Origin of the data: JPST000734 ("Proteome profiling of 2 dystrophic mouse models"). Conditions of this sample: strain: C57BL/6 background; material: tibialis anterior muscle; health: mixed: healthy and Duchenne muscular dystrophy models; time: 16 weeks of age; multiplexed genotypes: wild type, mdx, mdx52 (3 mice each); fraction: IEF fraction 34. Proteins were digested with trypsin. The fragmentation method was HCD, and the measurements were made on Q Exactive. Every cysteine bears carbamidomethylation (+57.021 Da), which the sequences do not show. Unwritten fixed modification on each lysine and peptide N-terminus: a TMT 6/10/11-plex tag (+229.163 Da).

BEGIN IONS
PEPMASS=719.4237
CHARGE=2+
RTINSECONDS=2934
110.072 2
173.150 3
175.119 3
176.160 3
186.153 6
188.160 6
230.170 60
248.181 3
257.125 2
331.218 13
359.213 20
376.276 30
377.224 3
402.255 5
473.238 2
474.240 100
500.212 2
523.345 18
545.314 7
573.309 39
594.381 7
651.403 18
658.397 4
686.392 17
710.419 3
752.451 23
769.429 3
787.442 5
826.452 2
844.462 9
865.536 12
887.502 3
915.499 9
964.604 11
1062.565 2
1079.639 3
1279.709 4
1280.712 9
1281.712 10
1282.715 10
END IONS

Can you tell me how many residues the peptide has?
Length: 9 residues.

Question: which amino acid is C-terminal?
The residue is lysine (K).

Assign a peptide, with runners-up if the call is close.
EDVITGAFK
Certainty: secure
Runners-up: none close

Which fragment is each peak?
- 230.170: intact tag
- 331.218: a1
- 359.213: b1
- 376.276: y1
- 474.240: b2
- 523.345: y2
- 545.314: a3
- 573.309: b3
- 594.381: y3
- 651.403: y4
- 658.397: a4
- 686.392: b4
- 710.419: precursor-H2O²⁺
- 752.451: y5
- 769.429: b5-H2O
- 787.442: b5
- 826.452: b6-H2O
- 844.462: b6
- 865.536: y6
- 887.502: a7
- 915.499: b7
- 964.604: y7
- 1062.565: b8
- 1079.639: y8

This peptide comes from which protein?
Myosin regulatory light chain 11 (Myl11, P97457), residues 97 to 105 (shared; other genes: 1).

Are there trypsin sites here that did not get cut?
No, none.